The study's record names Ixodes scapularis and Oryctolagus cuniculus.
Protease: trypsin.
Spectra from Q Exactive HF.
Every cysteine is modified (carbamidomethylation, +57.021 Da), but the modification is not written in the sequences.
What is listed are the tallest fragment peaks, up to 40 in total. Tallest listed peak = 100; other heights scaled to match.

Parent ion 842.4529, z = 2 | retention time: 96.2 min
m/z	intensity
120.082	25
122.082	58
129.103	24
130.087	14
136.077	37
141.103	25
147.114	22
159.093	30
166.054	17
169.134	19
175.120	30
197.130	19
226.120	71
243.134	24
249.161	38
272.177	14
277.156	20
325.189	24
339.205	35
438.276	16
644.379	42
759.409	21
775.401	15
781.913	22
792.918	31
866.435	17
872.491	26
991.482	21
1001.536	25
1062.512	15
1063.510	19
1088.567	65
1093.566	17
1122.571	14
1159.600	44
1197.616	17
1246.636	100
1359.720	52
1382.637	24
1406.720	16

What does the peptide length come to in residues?
15 residues in total.

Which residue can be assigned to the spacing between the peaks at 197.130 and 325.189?
Observed 128.059, residue mass 128.059, matched to glutamine (Q).

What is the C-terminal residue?
It is arginine (R).

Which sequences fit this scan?
VPQLSASELDQLVER
Confidence: 0.99

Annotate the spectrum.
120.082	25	n/a
122.082	58	n/a
129.103	24	n/a
130.087	14	n/a
136.077	37	n/a
141.103	25	n/a
147.114	22	n/a
159.093	30	n/a
166.054	17	n/a
169.134	19	a2+
175.120	30	y1+
197.130	19	b2+
226.120	71	int. PQ
243.134	24	int. EL
249.161	38	n/a
272.177	14	n/a
277.156	20	n/a
325.189	24	b3+
339.205	35	int. PQL
438.276	16	b4+
644.379	42	y5+
759.409	21	y6+
775.401	15	n/a
781.913	22	n/a
792.918	31	y14++
866.435	17	n/a
872.491	26	y7+
991.482	21	n/a
1001.536	25	y8+
1062.512	15	n/a
1063.510	19	n/a
1088.567	65	y9+
1093.566	17	n/a
1122.571	14	n/a
1159.600	44	y10+
1197.616	17	n/a
1246.636	100	y11+
1359.720	52	y12+
1382.637	24	n/a
1406.720	16	n/a

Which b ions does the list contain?
b2, b3 and b4.

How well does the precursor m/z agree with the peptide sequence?
Theory gives m/z 842.4492; the error is then +4.4 ppm.

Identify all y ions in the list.
y1, y5, y6, y7, y8, y9, y10, y11, y12 and y14.